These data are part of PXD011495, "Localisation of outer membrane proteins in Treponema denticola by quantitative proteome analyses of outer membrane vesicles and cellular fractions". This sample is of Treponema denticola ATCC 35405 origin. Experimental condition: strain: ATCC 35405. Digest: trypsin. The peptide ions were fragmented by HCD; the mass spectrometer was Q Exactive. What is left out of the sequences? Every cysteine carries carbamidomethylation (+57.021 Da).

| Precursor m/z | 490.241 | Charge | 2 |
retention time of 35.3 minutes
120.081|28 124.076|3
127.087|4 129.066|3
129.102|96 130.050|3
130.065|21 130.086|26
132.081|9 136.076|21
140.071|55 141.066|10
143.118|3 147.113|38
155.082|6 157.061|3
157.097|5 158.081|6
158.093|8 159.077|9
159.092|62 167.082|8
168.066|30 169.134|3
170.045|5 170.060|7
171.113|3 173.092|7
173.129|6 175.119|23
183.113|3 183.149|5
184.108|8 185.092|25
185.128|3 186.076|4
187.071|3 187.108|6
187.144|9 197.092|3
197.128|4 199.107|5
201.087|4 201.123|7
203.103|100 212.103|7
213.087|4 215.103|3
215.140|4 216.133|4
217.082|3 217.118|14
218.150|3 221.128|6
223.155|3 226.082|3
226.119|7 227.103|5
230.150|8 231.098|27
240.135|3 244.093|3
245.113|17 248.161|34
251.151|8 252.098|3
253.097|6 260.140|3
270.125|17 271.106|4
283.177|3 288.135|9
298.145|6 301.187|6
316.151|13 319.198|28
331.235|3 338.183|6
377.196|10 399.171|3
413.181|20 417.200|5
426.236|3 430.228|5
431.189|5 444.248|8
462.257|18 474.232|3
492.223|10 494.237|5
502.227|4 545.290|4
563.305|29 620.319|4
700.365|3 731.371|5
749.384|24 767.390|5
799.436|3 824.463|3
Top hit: TEWTE[Methyl]ATK, high
Formula: C43H66N10O16; Monoisotopic mass: 978.4658 Da; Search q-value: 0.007; Protein's organism: Treponema denticola; Residues the ladder does not order: T1-E2
Fragment annotation: [(147.113, "y1+"), (248.161, "y2+"), (319.198, "y3+"), (462.257, "y4+"), (563.305, "y5+"), (749.384, "y6+"), (231.098, "b2+"), (129.102, "y1-H2O+"), (130.086, "y1-NH3+"), (230.150, "y2-H2O+"), (301.187, "y3-H2O+"), (444.248, "y4-H2O+"), (545.290, "y5-H2O+"), (731.371, "y6-H2O+"), (213.087, "b2-H2O+"), (399.171, "b3-H2O+"), (203.103, "a2+"), (316.151, "internal TE[Methyl]A"), (417.200, "internal TE[Methyl]AT"), (502.227, "internal WTE[Methyl]A"), (159.092, "imm W")]